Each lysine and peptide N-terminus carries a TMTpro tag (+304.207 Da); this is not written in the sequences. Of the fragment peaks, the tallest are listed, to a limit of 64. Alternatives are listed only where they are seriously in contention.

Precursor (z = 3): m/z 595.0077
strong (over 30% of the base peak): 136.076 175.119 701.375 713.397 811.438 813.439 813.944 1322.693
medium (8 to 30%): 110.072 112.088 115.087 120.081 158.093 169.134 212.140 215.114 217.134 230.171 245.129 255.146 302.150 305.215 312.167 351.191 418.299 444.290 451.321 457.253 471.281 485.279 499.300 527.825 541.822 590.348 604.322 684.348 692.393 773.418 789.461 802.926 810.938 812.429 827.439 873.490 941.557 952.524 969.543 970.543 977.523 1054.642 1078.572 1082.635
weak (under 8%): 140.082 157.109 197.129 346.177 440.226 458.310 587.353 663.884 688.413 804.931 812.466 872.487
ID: RPFTYLPFGAGPR
Est. probability: 99%
Other candidates: none
PTMs: only the fixed ones | Chemical formula: C79[13C]7H128N20[15N]2O19 | Precursor error: +6.2 ppm | Bonds covered: 9 of 12 | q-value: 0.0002 | Protein match: Thromboxane-A synthase (Tbxas1, P36423) | Protein positions: 465-477 | Organism: Mus musculus | Neutral mass: 1782.001 Da | Order taken from the database: P2-F3, A10-P12
Fragment assignments: y1 (175.12), y5 (457.25), y6 (604.32), y7 (701.38), y7^2 (351.19), y9 (977.52), y10 (1078.57), y12 (1322.69), b5 (969.54), b5^2 (485.28), b6 (1082.64), b6^2 (541.82), b7^2 (590.35), b8^2 (663.88), b9^2 (692.39), y1-H2O (157.11), y1-NH3 (158.09), y2-NH3 (255.15), y3-NH3 (312.17), y5-NH3 (440.23), y7-NH3 (684.35), b3-NH3 (688.41), b4-NH3 (789.46), b5-NH3 (952.52), a5 (941.56), a6 (1054.64), PF-CO internal (217.13), PF internal (245.13), PFG internal (302.15), PFT internal (346.18), immonium R-NH3 (112.09), immonium F (120.08), immonium Y (136.08), whole tag (305.22), b5 isotope (970.54)

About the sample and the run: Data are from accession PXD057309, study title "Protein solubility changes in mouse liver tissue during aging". The sample derives from Mus musculus. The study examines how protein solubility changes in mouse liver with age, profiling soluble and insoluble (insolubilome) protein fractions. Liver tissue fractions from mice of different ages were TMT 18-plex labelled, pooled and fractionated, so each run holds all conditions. Sample conditions: run type: fraction series; material: liver; fraction: 22. The proteins had been digested by trypsin. Instrument = Orbitrap Exploris 480; fragmentation = HCD.